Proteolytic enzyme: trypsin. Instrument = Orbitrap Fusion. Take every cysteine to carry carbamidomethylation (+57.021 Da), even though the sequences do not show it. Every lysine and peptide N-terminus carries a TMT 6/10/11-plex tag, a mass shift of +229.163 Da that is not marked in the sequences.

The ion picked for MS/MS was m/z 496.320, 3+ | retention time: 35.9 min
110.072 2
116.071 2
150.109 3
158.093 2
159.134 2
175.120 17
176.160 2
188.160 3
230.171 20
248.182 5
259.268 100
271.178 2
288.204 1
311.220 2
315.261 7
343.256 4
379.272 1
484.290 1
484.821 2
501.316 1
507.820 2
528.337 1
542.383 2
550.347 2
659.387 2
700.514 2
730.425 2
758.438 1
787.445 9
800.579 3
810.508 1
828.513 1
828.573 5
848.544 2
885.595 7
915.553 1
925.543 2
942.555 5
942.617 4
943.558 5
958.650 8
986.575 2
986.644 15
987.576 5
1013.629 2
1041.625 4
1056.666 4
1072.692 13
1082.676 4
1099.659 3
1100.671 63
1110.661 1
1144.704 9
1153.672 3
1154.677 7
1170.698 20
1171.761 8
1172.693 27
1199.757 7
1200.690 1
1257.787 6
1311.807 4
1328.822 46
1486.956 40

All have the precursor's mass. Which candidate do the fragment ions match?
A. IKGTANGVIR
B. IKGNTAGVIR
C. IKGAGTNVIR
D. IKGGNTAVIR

Answer: C (IKGAGTNVIR). b and y ions matched to peaks: 10 for A, 10 for B, 14 for C and 10 for D.

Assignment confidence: 99%
Ion assignments: y1 at 175.12, y2 at 288.20, y4 at 501.32, y6 at 659.39, y7 at 730.43, y8 at 787.45, y9 at 1144.70, b1 at 343.26, b2 at 700.51, b3^2 at 379.27, b4 at 828.57, b5 at 885.60, b6 at 986.64, b8 at 1199.76, y1-NH3 at 158.09, y2-NH3 at 271.18, y4-NH3 at 484.29, b6-H2O^2 at 484.82, b7-H2O at 1082.68, a1 at 315.26, a4 at 800.58, a6 at 958.65, a8 at 1171.76, precursor at 1486.96, intact tag at 230.17